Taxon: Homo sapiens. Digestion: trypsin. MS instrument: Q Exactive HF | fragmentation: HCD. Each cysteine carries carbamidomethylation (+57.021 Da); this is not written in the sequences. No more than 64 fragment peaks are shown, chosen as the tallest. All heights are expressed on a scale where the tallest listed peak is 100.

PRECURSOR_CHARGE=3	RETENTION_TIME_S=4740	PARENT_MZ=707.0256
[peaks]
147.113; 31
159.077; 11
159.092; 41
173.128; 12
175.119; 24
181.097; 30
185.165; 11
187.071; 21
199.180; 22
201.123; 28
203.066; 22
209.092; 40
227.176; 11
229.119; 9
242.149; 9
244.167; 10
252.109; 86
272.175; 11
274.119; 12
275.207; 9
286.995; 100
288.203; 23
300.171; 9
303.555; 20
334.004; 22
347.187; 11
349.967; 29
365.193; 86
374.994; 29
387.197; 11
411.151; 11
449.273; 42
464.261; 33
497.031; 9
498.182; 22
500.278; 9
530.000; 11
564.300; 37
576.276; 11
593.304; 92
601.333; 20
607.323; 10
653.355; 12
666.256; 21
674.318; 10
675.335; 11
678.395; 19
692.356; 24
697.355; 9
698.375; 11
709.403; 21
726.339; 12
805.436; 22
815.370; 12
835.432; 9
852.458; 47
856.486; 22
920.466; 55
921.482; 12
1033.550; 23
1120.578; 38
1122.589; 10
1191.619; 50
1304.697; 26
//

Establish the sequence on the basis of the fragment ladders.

Neutral mass 2118.055 Da (precursor m/z 707.0256, 3+).

y series (read from the C-terminus; start 19.018, water plus a proton):
y1 147.113: +128.095 = K
y2 275.207: +128.094 = K
y4 449.273: +174.066 = maybe S + S
y5 564.300: +115.027 = maybe D
y6 692.356: +128.056 = Q
y7 805.436: +113.080 = L/I
y8 920.466: +115.030 = D
y9 1033.550: +113.084 = L/I
y10 1120.578: +87.028 = S
y11 1191.619: +71.041 = A
y12 1304.697: +113.078 = L/I
From the final y ion to the whole peptide (MH+): 814.37 = a gap (residues unknown)

Together the steps give {814.37}LASLDLQ{115.027}{174.066}KK, with each open stretch written as its mass. L stands for leucine or isoleucine, which have the same mass.

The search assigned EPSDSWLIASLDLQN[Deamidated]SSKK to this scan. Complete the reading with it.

EPSDSWL weighs 814.350, for the gap of 814.37.
N[Deamidated] weighs 115.027, for the gap of 115.027.
SS weighs 174.064, for the gap of 174.066.
The peptide's calculated mass is 2118.048 Da.

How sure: 99%
Fragment ions: 147.113: y1, 159.092: W immonium, 209.092: b2-H2O, 275.207: y2, 411.151: b4-H2O, 449.273: y4, 498.182: b5-H2O, 564.300: y5, 675.335: y6-NH3, 692.356: y6, 709.403: y13 2+, 805.436: y7, 815.370: b7, 920.466: y8, 1033.550: y9, 1120.578: y10, 1191.619: y11, 1304.697: y12